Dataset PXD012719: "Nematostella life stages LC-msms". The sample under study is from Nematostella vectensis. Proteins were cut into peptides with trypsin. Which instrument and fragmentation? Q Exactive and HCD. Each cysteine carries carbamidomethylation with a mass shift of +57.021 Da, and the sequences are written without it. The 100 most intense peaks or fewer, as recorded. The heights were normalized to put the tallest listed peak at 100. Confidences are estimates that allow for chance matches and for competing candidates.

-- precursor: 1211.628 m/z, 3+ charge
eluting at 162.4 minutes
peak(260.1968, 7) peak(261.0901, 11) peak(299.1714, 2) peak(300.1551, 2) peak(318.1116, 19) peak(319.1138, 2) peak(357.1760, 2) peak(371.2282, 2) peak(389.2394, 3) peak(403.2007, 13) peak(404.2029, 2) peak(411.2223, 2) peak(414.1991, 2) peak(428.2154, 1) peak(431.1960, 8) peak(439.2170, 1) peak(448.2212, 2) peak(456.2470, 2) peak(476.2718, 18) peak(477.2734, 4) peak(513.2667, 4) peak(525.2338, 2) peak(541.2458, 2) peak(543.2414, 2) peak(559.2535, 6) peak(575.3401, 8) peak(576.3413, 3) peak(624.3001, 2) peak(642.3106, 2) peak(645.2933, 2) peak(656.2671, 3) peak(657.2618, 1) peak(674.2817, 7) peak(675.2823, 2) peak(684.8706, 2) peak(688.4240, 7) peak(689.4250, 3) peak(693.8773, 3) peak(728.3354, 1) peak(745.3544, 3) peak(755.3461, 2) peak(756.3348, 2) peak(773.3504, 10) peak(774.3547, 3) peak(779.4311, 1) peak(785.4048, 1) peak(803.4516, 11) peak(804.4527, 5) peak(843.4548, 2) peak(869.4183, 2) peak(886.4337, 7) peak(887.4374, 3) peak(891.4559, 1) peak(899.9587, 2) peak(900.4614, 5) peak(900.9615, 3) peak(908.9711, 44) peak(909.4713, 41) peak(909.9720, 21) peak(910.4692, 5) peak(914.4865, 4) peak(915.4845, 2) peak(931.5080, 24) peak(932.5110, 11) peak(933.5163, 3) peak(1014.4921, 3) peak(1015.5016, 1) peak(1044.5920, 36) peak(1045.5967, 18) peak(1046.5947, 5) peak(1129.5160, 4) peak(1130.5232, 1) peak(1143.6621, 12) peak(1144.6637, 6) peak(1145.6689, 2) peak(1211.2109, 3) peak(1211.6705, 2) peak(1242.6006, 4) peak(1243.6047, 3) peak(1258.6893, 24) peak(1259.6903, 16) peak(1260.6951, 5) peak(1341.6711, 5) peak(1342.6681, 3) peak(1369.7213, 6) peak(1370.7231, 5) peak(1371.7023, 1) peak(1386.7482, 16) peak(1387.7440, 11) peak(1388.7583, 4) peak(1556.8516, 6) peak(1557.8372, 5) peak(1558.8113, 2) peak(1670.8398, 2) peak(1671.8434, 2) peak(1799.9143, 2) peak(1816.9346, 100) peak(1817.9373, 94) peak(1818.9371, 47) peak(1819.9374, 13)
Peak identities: p++ 1816.93 | y9 1044.59 | y11 1258.69 | y8 931.51 | internal MEG 318.11 | y9 13C 1045.60 | y4 476.27 | y12 1386.75 | y11 13C 1259.69 | y10 1143.66 | y8 13C 932.51 | y7 803.45 | y12 13C 1387.74 | internal ME 261.09 | y5 575.34 | internal MEGL 431.20 | y6 688.42 | y2 260.20 | y10 13C 1144.66 | y14 1556.85 | y12-NH3 1369.72 | y9 13C2 1046.59 | y12-NH3 13C 1370.72 | y7 13C 804.45 | y11 13C2 1260.70 | y8-NH3 914.49 | y4 13C 477.27 | y12 13C2 1388.76 | y3 389.24 | y6 13C 689.43 | y8 13C2 933.52 | y12++ 693.88 | y5 13C 576.34 | b16-H2O++ 899.96 | internal NIA 299.17 | internal MEG 13C 319.11 | b6 756.33 | y8-NH3 13C 915.48 | internal GLQD 414.20 | y12-H2O++ 684.87 | y3-H2O 371.23 | internal LQDV 456.25 | internal AEV 300.16 | internal LQD 357.18 | y10 13C2 1145.67 | y15++ 843.45 | internal NIAE 428.22
Rank 1: M(+15.99)QFLGYHLNIAEVGARMEGLQDVIQDIVSEIK - likely, 80%; or MQFLGYHLNIAEVGARM(+15.99)EGLQDVIQDIVSEIK - long shot, 10%
The peaks do not settle the modification site.
Source protein: Vitellogenin (NEMVEDRAFT_v1g205229, A7S177); Observed mass: 3631.862 Da